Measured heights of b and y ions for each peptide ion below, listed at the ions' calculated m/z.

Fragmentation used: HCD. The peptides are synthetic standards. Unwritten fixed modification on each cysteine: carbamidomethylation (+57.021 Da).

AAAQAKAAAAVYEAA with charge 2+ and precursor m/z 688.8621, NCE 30
143.081 6 b2
161.092 16 y2
214.119 5 b3
290.135 8 y3
342.177 6 b4
377.714 7 b9^2
413.233 44 b10^2
453.198 8 y4
462.767 46 b11^2
541.309 7 b6
544.298 16 b12^2
608.820 7 b13^2
612.346 11 b7
644.338 3 b14^2
683.383 17 b8
754.421 17 b9
825.458 62 b10
924.526 100 b11
1087.589 15 b12
1216.632 5 b13

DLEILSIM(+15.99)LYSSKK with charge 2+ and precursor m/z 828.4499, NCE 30
147.113 6 y1
229.118 44 b2
275.208 1 y2
358.161 100 b3
362.240 4 y3
449.272 14 y4
471.245 42 b4
536.789 3 y9^2
584.329 7 b5
593.331 10 y10^2
612.335 10 y5
649.873 15 y11^2
671.361 4 b6
714.394 12 y12^2
725.419 8 y6
770.936 3 y13^2
872.455 16 y7
931.480 3 b8
985.539 14 y8
1044.565 3 b9
1072.571 65 y9
1185.655 50 y10
1298.739 16 y11
1427.781 6 y12

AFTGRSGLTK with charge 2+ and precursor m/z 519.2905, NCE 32
147.113 55 y1
219.113 40 b2
248.160 44 y2
320.160 6 b3
359.714 3 y7^2
361.245 2 y3
395.714 1 b8^2
410.238 40 y8^2
418.266 2 y4
446.238 3 b9^2
483.772 57 y9^2
505.298 5 y5
533.283 5 b5
620.315 2 b6
661.399 2 y6
677.337 9 b7
718.421 27 y7
790.421 47 b8
819.468 100 y8
891.468 33 b9
966.537 6 y9

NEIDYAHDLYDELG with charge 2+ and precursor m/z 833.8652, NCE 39
189.123 30 y2
244.093 100 b2
357.177 22 b3
472.204 17 b4
635.267 5 b5
706.304 8 b6
843.363 9 b7
958.390 36 b8
1071.474 14 b9
1234.537 3 b10
1349.564 13 b11
1478.607 4 b12

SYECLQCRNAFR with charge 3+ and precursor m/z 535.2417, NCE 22
251.103 14 b2
380.145 3 b3
412.203 3 y6^2
476.233 6 y7^2
532.775 7 y8^2
612.790 27 y9^2
677.311 100 y10^2
758.843 3 y11^2

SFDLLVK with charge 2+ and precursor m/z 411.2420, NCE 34
147.113 57 y1
235.108 30 b2
246.181 90 y2
350.135 30 b3
359.265 33 y3
367.726 1 y6^2
463.219 4 b4
472.349 34 y4
587.376 100 y5
734.445 14 y6

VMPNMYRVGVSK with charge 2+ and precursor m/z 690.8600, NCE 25
147.113 2 y1
231.116 5 b2
234.145 3 y2
575.805 100 y10^2
641.326 10 y11^2
808.468 2 y7
1150.604 15 y10

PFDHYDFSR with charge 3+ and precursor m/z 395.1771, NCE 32
175.119 44 y1
245.128 23 b2
249.111 5 b4^2
262.151 18 y2
360.155 17 b3
388.156 5 b6^2
409.219 100 y3
412.688 59 y6^2
461.690 8 b7^2
470.201 20 y7^2
497.214 11 b4
524.246 91 y4
543.736 14 y8^2
687.310 97 y5
824.369 15 y6
939.396 6 y7